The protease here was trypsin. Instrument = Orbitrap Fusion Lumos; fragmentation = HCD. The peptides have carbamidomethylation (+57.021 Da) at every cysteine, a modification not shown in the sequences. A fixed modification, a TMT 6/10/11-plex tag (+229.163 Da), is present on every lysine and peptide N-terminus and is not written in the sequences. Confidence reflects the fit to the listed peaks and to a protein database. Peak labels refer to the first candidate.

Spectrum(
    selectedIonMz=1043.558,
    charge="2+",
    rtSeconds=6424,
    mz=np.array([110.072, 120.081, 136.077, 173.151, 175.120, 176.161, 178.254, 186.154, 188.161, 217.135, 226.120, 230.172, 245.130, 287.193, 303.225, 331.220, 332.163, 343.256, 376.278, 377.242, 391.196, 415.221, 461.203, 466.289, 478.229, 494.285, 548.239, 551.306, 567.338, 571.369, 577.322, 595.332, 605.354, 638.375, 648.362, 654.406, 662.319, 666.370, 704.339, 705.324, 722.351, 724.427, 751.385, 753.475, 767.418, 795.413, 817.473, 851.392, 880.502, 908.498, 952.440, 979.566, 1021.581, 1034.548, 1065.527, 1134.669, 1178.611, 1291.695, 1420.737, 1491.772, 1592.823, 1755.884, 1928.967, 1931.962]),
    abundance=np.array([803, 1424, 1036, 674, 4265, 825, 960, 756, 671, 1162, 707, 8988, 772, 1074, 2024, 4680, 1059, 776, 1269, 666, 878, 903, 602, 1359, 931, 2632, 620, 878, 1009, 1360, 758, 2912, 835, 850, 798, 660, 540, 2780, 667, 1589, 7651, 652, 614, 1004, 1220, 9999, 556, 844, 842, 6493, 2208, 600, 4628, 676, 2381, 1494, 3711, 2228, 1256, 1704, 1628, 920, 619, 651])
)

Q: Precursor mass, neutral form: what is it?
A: 2085.101 Da, which is the difference m/z − 1.00728 multiplied by 2.

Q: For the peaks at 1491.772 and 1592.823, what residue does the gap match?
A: Between the peaks lies a gap of 101.051, matching threonine (T), for which the residue mass is 101.048.

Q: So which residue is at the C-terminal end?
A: Arginine (R)

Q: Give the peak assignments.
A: 175.120 (y1) | 391.196 (y3) | 478.229 (y4) | 722.351 (y6) | 851.392 (y7) | 952.440 (y8) | 1065.527 (y9) | 1178.611 (y10) | 1291.695 (y11) | 1420.737 (y12) | 1491.772 (y13) | 1592.823 (y14) | 1755.884 (y15) | 331.220 (b1) | 494.285 (b2) | 595.332 (b3) | 666.370 (b4) | 795.413 (b5) | 908.498 (b6) | 1021.581 (b7) | 1134.669 (b8) | 461.203 (y4-NH3) | 704.339 (y6-H2O) | 705.324 (y6-NH3) | 577.322 (b3-H2O) | 648.362 (b4-H2O) | 303.225 (a1) | 466.289 (a2) | 567.338 (a3) | 638.375 (a4) | 767.418 (a5) | 880.502 (a6) | 1034.548 (precursor-H2O²⁺) | 217.135 (int(PF-CO)) | 245.130 (int(PF)) | 332.163 (int(PFS)) | 415.221 (int(TAEI)) | 548.239 (int(PFSSE)) | 120.081 (imm F) | 136.077 (imm Y) | 230.172 (tag ion)

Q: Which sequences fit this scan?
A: TYTAEILITEPFSSER
Confidence in the match: almost certain, 99%